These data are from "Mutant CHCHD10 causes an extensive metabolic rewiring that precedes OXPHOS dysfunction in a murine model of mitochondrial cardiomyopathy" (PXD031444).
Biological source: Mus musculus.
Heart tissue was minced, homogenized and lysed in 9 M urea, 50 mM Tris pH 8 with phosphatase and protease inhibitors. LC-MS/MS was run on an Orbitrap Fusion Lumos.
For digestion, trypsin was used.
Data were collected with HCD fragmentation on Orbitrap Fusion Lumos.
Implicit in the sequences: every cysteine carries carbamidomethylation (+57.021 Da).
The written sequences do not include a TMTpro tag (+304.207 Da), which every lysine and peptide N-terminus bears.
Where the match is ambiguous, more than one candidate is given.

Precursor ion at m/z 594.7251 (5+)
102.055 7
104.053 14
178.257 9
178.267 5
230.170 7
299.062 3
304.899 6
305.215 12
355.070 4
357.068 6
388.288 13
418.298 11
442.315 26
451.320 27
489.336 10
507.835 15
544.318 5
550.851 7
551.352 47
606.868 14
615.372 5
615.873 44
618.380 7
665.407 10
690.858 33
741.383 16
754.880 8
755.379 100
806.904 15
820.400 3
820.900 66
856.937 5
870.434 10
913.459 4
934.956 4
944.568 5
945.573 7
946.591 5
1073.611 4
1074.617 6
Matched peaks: 755.379 b10²⁺; 820.900 b11²⁺; 551.352 y4²⁺; 615.873 y5²⁺; 690.858 b9²⁺; 451.320 y1; 442.315 y2²⁺; 507.835 y3²⁺; 104.053 imm(M); 606.868 y5-H2O²⁺; 305.215 tag ion; 418.298 b1; 870.434 b12²⁺; 489.336 b2; 665.407 y6²⁺; 618.380 b3; 102.055 imm(E); 934.956 b13²⁺
Rank 1: LAEQAERYDEMVESMKK
Estimated confidence: near certain
Other possibilities: nothing close
PTMs: only the fixed ones | Precursor mass error: +2.4 ppm | Matched intensity: 76% | Bonds covered: 11 of 16 | Source protein: 14-3-3 protein epsilon (Ywhae, P62259) | Precursor neutral mass: 2968.589 Da | Order not shown by the fragments: Q4-D9